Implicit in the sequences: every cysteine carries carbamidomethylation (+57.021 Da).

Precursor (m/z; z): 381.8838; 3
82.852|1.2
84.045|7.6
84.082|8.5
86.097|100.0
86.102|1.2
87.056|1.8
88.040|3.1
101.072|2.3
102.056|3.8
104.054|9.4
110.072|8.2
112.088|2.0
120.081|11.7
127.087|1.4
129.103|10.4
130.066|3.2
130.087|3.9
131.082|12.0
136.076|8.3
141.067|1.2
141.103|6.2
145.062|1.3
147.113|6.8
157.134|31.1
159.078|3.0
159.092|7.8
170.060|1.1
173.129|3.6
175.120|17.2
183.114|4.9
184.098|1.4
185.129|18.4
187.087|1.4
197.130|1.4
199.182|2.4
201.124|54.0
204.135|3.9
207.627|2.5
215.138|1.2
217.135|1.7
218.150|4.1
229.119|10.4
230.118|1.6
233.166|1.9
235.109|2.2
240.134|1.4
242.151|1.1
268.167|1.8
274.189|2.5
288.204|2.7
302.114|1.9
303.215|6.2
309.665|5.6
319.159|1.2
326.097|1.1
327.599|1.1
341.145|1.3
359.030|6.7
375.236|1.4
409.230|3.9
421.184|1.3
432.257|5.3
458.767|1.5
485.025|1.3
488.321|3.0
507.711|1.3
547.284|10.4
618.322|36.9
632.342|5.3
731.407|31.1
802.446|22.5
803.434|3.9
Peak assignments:
| m/z | ion |
|---|---|
| 175.120 | y1 +R |
| 303.215 | y2 +K |
| 432.257 | y3 +E |
| 547.284 | y4 +D |
| 618.322 | y5 +A |
| 309.665 | y5^2+ |
| 731.407 | y6 +L |
| 802.446 | y7 +A |
| 229.119 | b2 +DL |
| 207.627 | y3-H2O^2+ |
| 88.040 | a1 |
| 201.124 | a2 |
| 157.134 | internal IA-CO |
| 185.129 | internal IA |
| 84.045 | Imm-E-H2O |
| 84.082 | Imm-K-NH3 |
| 86.097 | Imm-L/I |
| 102.056 | Imm-E |
| 112.088 | Imm-R-NH3 |
Putative peptide: DLIALADEKR
Confidence: high, 99%
Mods: none; Chemical formula: C49H86N14O17; Share of listed intensity explained: 68%; Protein's organism: Enterobacter cloacae; Neutral mass: 1142.630 Da; Residues the ladder does not order: D1-L2

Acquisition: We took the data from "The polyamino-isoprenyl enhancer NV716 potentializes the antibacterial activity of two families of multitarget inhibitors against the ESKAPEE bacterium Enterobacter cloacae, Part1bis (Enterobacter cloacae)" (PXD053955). Organism(s): Enterobacter cloacae. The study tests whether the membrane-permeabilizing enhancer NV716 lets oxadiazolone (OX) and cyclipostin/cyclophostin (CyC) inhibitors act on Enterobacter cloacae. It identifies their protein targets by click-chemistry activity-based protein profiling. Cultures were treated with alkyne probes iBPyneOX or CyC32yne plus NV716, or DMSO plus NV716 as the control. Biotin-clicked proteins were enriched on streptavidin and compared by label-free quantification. Recorded for this sample: strain: ATCC 23355; material: cell lysate; extract: streptavidin enrichment of click-labelled proteins. Enzymatic digestion was performed using trypsin. Analysis was carried out on Q Exactive Plus. Fragment m/z values are singly charged equivalents where a charge could be assigned, and as recorded otherwise.